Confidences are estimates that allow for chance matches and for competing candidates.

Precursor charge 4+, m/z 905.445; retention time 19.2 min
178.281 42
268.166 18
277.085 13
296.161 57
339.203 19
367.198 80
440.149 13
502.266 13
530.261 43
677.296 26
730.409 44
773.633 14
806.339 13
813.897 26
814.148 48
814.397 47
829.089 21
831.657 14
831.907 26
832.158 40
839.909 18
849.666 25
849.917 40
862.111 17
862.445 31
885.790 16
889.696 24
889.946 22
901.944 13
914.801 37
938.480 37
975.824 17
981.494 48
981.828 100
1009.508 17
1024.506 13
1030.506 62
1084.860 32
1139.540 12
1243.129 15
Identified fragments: 730.409 y7, 1024.506 y9 +MY, 1139.540 y10 +D, 839.909 y15^2, 1243.129 y23^2, 829.089 y23^3, 862.111 y24^3 +V, 885.790 y25^3 +A, 914.801 y26^3 +S, 938.480 y27^3 +A, 981.494 y28^3 +E, 1030.506 y29^3 +M(ox), 1084.860 y30^3 +Y, 831.657 y31^4 +A, 296.161 b3 +(pyro)-QLA, 367.198 b4 +A, 530.261 b5 +Y, 677.296 b6 +M(ox), 806.339 b7 +E, 502.266 y5-18, 268.166 a3, 339.203 a4, 277.085 M(ox)E internal, 440.149 YM(ox)E internal, 831.907 y31^4+i, 832.158 y31^4+2i, 862.445 y24^3+i, 981.828 y28^3+i
Leading candidate: (pyro)-QLAAYM(ox)EASAVSGGHQVLKPADKQDMYPLSSAQK (0.90)
Mods: cyclisation to pyroglutamate on the N-terminus and oxidation on M6 | Formula: C157H248N42O52S2 | Share of listed intensity explained: 72% | Bond coverage: 13 of 33 | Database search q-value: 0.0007 | Species: Bacillus subtilis

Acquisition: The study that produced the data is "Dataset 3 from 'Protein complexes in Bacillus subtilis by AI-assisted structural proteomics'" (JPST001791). The sample was taken from Bacillus subtilis subsp. subtilis str. 168. Experimental condition: strain: 168; material: cells, soluble proteome; treatment: in-cell crosslinking with DSSO; extract: crosslinked peptides enriched by cation exchange and size exclusion chromatography. The enzyme used for digestion was trypsin. MS instrument: Orbitrap Fusion Lumos.